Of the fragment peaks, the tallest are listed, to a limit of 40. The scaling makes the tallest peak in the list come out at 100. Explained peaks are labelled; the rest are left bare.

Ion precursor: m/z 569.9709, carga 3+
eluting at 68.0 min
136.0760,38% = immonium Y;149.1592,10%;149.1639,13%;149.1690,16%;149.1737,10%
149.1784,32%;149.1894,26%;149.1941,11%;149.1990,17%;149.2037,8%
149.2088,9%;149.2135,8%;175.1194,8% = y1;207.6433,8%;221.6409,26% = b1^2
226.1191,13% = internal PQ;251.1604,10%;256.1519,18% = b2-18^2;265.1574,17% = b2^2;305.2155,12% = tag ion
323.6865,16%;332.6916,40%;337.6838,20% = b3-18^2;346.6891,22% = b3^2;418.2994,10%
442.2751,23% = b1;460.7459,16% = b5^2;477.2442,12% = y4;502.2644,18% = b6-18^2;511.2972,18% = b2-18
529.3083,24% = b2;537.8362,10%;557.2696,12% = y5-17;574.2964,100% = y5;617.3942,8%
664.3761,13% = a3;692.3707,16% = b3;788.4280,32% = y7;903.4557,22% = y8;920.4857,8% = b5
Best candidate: [TMTpro]-HSYIDTIPQSSR
Confidence: almost certain
Other contenders: none
PTMs: a TMTpro tag on the N-terminus
Bond coverage: 8 of 11
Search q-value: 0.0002
Taxon: Mus musculus
Residues whose order the peaks leave open: T6-I7, Q9-S11

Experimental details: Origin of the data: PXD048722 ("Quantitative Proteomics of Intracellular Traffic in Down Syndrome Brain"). Organism of origin: Mus musculus. The sample: strain: Ts65Dn x B6C3F1 offspring; material: cerebral cortex synaptic fraction; extract: Triton-insoluble synaptic fraction. Protein digestion was performed with trypsin. The instrument in this experiment was Orbitrap Fusion.